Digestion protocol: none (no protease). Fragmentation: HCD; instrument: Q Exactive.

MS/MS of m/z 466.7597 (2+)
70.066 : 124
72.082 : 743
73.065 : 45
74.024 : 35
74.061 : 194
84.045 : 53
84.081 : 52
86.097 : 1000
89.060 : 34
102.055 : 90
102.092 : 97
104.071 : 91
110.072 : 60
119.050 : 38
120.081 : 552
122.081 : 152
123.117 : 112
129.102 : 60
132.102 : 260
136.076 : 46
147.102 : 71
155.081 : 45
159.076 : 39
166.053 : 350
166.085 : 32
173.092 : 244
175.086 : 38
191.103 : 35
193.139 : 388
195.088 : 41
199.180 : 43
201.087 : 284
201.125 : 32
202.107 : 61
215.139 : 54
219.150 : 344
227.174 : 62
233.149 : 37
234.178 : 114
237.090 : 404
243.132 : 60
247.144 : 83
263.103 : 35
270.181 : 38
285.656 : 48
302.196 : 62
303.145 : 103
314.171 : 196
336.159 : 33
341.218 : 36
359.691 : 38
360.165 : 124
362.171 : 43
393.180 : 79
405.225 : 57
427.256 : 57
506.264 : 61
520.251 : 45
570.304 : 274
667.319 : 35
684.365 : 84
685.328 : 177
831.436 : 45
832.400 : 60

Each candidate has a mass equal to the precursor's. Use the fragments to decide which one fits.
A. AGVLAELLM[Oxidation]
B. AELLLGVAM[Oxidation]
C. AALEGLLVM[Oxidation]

B
Number of matched b and y ions: 2 for A, 8 for B and 1 for C.

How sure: firm
Matched peaks:
| m/z | ion |
|---|---|
| 72.08 | immonium V |
| 84.05 | immonium E-H2O |
| 86.10 | immonium L/I |
| 102.06 | immonium E |
| 166.05 | y1 |
| 173.09 | a2 |
| 199.18 | int(LL-CO) |
| 201.09 | b2 |
| 215.14 | int(EL-CO) |
| 227.17 | int(LL) |
| 237.09 | y2 |
| 243.13 | int(EL) |
| 270.18 | int(LGV) |
| 314.17 | b3 |
| 336.16 | y3 |
| 341.22 | int(LGVA) |
| 393.18 | y4 |
| 427.26 | b4 |
| 506.26 | y5 |